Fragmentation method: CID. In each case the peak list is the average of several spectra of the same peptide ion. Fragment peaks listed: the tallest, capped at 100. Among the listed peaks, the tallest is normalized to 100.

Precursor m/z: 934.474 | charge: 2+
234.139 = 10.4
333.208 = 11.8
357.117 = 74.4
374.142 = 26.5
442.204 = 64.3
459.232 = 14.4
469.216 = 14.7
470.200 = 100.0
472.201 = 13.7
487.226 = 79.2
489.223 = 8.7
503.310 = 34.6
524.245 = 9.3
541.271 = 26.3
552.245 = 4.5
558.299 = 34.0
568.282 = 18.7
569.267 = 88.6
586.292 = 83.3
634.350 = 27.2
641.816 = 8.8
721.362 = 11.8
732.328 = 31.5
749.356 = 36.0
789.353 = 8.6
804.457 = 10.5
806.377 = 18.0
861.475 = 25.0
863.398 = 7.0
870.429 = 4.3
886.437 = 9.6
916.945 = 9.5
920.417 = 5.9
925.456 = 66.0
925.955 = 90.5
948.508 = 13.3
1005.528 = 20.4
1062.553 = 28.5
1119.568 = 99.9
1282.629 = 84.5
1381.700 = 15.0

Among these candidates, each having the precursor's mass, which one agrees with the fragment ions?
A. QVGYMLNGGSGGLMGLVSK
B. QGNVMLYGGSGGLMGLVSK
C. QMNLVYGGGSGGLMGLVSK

Answer C: QMNLVYGGGSGGLMGLVSK. Matched b and y ions stand at 13 for A, 13 for B and 21 for C.

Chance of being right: 0.99
Ion assignments: 234.139: y2 | 333.208: y3 | 503.310: y5 | 634.350: y6 | 804.457: y8 | 861.475: y9 | 948.508: y10 | 1005.528: y11 | 1062.553: y12 | 1119.568: y13 | 1282.629: y14 | 641.816: y14^2+ | 1381.700: y15 | 870.429: y18^2+ | 374.142: b3 | 487.226: b4 | 586.292: b5 | 749.356: b6 | 806.377: b7 | 863.398: b8 | 920.417: b9 | 357.117: b3-NH3 | 469.216: b4-H2O | 470.200: b4-NH3 | 568.282: b5-H2O | 569.267: b5-NH3 | 732.328: b6-NH3 | 789.353: b7-NH3 | 459.232: a4 | 558.299: a5 | 721.362: a6 | 925.456: p-H2O^2+ | 925.955: p-NH3^2+